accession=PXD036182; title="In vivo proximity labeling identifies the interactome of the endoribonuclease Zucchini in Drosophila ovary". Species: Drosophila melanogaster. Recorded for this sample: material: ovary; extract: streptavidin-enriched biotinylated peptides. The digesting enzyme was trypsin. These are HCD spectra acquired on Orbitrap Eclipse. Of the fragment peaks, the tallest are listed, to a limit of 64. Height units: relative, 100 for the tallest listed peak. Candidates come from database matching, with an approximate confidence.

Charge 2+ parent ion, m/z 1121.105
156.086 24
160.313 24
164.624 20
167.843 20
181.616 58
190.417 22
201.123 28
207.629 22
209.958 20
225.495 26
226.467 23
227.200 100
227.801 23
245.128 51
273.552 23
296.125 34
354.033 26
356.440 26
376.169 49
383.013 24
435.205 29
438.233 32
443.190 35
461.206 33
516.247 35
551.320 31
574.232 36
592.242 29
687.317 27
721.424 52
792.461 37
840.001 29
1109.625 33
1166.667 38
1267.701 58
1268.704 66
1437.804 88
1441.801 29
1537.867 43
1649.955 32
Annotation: 438.233: y4+, 551.320: y5+, 721.424: y7+, 792.461: y8+, 1109.625: y11+, 1166.667: y12+, 1267.701: y13+, 1437.804: y15+, 1649.955: y17+, 461.206: b4+, 592.242: b5+, 296.125: b3-H2O+, 443.190: b4-H2O+, 574.232: b5-H2O+, 687.317: b6-H2O+, 245.128: int PF, 376.169: int PFM, 1268.704: y13+ 13C
Peptide candidates: {"ESPFMLVGITGFVAAGLIGAYK": "90%"}
Modifications: none; Molecular formula: C106H165N23O28S; Matched intensity: 53%; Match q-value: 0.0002; Residues the ladder does not order: E1-F4, L6-V7, G8-I9, F12-A14, G16-L17, G19-K22